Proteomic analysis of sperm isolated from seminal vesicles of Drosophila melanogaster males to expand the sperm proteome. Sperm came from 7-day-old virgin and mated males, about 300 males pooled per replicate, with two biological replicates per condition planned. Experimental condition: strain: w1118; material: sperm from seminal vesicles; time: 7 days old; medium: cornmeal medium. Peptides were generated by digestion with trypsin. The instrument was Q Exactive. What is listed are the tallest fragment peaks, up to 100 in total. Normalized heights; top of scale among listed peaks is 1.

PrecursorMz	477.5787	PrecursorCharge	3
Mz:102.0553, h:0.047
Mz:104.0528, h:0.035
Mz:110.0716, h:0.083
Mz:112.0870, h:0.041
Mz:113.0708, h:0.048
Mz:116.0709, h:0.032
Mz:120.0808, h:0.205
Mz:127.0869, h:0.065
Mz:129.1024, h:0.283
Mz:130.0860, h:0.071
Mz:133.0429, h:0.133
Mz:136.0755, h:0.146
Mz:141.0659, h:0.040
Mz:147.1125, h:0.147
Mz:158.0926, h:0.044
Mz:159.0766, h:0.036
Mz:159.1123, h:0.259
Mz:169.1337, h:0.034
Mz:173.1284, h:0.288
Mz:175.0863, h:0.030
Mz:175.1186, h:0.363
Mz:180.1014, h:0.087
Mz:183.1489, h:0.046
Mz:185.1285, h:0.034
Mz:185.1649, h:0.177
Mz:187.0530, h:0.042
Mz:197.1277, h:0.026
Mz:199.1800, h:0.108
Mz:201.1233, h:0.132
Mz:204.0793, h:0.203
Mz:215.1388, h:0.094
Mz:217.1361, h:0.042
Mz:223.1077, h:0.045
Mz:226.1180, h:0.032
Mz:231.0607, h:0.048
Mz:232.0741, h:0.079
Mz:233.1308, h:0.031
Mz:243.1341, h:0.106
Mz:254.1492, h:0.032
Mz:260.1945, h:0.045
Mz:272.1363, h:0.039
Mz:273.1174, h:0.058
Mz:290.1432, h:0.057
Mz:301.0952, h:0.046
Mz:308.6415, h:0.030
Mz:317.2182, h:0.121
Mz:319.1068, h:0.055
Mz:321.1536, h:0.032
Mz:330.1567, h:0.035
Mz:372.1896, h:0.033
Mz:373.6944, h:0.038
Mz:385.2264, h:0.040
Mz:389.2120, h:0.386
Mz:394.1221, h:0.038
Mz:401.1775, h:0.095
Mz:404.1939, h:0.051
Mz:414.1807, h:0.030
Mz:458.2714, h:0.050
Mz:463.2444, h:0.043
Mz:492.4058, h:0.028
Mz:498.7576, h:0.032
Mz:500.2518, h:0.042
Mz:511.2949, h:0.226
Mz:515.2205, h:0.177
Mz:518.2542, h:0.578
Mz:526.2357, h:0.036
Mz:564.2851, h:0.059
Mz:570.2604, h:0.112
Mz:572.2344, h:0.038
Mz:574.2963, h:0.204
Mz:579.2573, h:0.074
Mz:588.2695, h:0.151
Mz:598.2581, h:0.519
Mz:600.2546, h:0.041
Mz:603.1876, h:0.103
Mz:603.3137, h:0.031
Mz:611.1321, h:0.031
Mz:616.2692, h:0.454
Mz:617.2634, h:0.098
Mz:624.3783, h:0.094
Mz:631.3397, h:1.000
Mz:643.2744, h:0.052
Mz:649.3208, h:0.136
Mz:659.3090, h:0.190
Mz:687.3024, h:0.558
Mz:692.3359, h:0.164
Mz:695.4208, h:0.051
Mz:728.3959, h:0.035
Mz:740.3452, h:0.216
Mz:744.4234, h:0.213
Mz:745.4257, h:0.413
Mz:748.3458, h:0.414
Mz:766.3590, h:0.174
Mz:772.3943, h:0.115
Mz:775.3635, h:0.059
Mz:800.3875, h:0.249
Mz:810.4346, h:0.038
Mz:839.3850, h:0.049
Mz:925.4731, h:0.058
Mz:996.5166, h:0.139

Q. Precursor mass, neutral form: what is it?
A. Evaluating 3 × (m/z − 1.00728) gives 1429.714 Da.

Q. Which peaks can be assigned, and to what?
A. 175.1186 -> y(1) +R; 290.1432 -> y(2) +D; 389.2120 -> y(3) +V; 518.2542 -> y(4) +E; 631.3397 -> y(5) +L; 744.4234 -> y(6) +I; 272.1363 -> b(2) +RD; 401.1775 -> b(3) +E; 515.2205 -> b(4) +N; 616.2692 -> b(5) +T; 308.6415 -> b(5)^2; 687.3024 -> b(6) +A; 800.3875 -> b(7) +I; 158.0926 -> y(1)-NH3; 273.1174 -> y(2)-NH3; 372.1896 -> y(3)-NH3; 500.2518 -> y(4)-H2O; 598.2581 -> b(5)-H2O; 588.2695 -> a(5); 659.3090 -> a(6); 772.3943 -> a(7); 102.0553 -> immonium E; 112.0870 -> immonium R-NH3

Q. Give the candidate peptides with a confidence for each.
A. RDENTAILEVDR [99%]

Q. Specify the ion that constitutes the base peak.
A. m/z 631.3397, ion y(5), the last 5 residues (LEVDR), charge 1+.

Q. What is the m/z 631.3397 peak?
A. m/z 631.3397 is assigned as y(5), that is, the last 5 residues (LEVDR), charge 1+.